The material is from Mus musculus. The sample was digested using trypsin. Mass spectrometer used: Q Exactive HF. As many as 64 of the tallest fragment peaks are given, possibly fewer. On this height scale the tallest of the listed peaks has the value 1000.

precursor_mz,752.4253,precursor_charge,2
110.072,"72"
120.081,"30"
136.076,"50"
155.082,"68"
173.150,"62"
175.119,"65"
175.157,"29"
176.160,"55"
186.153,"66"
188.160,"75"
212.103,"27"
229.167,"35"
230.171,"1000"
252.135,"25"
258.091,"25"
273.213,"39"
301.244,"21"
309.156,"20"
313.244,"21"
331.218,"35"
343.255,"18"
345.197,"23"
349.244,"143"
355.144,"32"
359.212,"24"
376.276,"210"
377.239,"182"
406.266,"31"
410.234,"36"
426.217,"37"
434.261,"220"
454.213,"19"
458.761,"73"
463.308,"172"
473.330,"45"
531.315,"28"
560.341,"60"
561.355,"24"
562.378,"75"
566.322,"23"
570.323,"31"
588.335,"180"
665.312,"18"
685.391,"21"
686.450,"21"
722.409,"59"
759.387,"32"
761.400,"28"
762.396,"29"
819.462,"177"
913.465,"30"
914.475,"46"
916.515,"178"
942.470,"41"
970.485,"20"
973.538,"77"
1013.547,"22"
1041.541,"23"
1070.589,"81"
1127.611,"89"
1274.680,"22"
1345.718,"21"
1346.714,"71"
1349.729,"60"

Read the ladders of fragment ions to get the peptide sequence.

The precursor m/z of 752.4253 at charge 2+ translates to a neutral mass of 1502.836 Da.

y ions in order from the C-terminus, measured from water plus a proton (19.018):
y1 376.276: +357.258 = K(+229.16)
y2 463.308: +87.032 = S
y3 562.378: +99.070 = V
y4 722.409: +160.031 = C(+57.02)
y5 819.462: +97.053 = P
y6 916.515: +97.053 = P
y7 973.538: +57.023 = G
y8 1070.589: +97.051 = P
y9 1127.611: +57.022 = G
Whole peptide (MH+) minus the last y ion: 376.23 = F with the terminal +229.16

b ladder from the N-terminus, baseline proton = 1.007:
b1 377.239: +376.232 = F with the terminal +229.16
b2 434.261: +57.022 = G
b3 531.315: +97.054 = P
b4 588.335: +57.020 = G
b5 685.391: +97.056 = P
b7 942.470: +257.079 = a gap, perhaps C(+57.02) + P
b8 1041.541: +99.071 = V
Between the last b ion and the whole peptide (MH+ - H2O): 444.29 = a gap, perhaps K(+229.16) + S

It matches (+229.16)-FGPGPPC(+57.02)VSK(+229.16), which is 1502.832 Da by calculation.

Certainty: 99%
Peak assignments:
120.081	Imm-F
155.082	internal GP
212.103	internal GPG
230.171	whole tag
252.135	internal PGP
258.091	internal PC(+57.02)
309.156	internal GPGP
349.244	a1+
355.144	internal PPC(+57.02)
376.276	y1+
377.239	b1+
406.266	a2+
410.234	y5++
434.261	b2+
454.213	internal PPC(+57.02)V
458.761	y6++
463.308	y2+
531.315	b3+
560.341	a4+
562.378	y3+
570.323	b4-H2O+
588.335	b4+
685.391	b5+
722.409	y4+
819.462	y5+
914.475	a7+
916.515	y6+
942.470	b7+
973.538	y7+
1013.547	a8+
1041.541	b8+
1070.589	y8+
1127.611	y9+